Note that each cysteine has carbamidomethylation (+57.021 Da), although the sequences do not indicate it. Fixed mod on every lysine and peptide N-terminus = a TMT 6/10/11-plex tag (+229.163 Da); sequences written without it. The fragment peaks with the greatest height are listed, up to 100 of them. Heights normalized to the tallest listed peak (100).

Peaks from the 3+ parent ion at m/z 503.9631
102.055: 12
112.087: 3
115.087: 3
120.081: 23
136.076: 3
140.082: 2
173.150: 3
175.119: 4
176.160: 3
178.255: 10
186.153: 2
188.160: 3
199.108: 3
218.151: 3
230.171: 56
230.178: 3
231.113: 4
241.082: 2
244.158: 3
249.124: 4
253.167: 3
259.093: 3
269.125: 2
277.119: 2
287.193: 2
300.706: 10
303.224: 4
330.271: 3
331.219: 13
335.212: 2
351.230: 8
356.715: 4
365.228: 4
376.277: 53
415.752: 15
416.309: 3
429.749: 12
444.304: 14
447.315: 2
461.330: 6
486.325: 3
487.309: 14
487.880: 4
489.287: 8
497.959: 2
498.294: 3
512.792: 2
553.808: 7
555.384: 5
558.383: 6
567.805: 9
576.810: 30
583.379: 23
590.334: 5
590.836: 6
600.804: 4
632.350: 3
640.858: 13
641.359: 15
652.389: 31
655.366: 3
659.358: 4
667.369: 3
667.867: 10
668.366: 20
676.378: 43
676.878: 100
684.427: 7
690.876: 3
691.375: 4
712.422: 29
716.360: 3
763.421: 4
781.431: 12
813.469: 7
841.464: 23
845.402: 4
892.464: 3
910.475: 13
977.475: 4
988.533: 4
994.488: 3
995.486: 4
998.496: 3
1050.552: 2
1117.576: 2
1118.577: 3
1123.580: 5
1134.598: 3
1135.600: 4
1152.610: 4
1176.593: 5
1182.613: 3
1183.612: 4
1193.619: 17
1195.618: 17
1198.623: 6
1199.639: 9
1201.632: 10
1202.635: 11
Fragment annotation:
  376.277 y1 +K
  253.167 y2²⁺ +E
  652.389 y3 +F
  781.431 y4 +E
  910.475 y5 +E
  590.334 y7²⁺ +LR
  331.219 b1 +T
  444.304 b2 +L
  300.706 b3²⁺ +R
  365.228 b4²⁺ +E
  429.749 b5²⁺ +E
  1134.598 b7 +FE
  567.805 b7²⁺
  487.309 y2-H2O
  244.158 y2-H2O²⁺
  763.421 y4-H2O
  892.464 y5-H2O
  583.379 b3-NH3
  712.422 b4-NH3
  356.715 b4-NH3²⁺
  841.464 b5-NH3
  988.533 b6-NH3
  1117.576 b7-NH3
  303.224 a1
  416.309 a2
  497.959 parent-H2O³⁺
  102.055 immonium E
  112.087 immonium R-NH3
  120.081 immonium F
  230.171 tag ion
  498.294 parent-H2O³⁺ iso1
  590.836 y7²⁺ iso1
  1118.577 b7-NH3 iso1
  1135.600 b7 iso1
First choice: TLREEFEK [0.99]
Elemental formula: C62[13C]8H114N14[15N]2O20; Calculated mass: 1508.8604 Da; Intensity explained: 44%; Bonds covered: 7 of 7; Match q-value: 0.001; Cleavage: one end was not made by the enzyme; Order not fixed by the main ion series: none

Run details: The material is from Desulfitobacterium hafniense DCB-2. Conditions of this sample: strain: DCB-2; material: cells; extract: OFF-Gel peptide fraction; fraction: 03. Proteolytic enzyme: trypsin. The instrument in this experiment was Orbitrap Fusion Lumos; ions were fragmented by HCD.